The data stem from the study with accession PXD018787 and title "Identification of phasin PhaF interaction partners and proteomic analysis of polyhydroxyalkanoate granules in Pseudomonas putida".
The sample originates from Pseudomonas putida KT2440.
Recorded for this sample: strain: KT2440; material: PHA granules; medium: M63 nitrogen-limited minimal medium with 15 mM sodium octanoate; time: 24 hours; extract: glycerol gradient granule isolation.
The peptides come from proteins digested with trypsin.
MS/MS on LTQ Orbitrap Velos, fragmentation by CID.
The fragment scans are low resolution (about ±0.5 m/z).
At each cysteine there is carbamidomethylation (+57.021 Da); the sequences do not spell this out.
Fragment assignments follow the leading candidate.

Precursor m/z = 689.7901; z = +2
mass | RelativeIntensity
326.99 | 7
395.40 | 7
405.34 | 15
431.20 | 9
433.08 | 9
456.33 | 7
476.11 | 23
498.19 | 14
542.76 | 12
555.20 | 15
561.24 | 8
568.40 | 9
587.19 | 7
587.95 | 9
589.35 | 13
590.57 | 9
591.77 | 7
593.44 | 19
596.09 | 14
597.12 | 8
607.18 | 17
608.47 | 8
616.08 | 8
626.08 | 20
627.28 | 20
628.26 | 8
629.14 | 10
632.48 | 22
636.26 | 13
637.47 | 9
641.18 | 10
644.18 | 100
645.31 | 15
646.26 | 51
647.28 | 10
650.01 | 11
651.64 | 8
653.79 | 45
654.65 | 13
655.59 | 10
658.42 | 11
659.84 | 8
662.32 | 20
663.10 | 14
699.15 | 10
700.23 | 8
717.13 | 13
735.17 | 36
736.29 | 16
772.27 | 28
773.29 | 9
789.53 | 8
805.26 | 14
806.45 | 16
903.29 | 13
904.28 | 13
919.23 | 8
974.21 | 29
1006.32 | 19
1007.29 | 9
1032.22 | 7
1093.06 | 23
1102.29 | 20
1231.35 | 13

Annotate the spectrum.
y5	476.11
b6	607.18
y7	644.18
y7 iso1	645.31
b7-H2O	717.13
b7	735.17
b7 iso1	736.29
y8	772.27
y8 iso1	773.29
b9	903.29
y9	919.23
b10	974.21
y10	1006.32
y10 iso1	1007.29
b12	1102.29
b13	1231.35

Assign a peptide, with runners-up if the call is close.
GVESSM(+15.99)QPAAGAEE
Reliability: 99%
Next best: none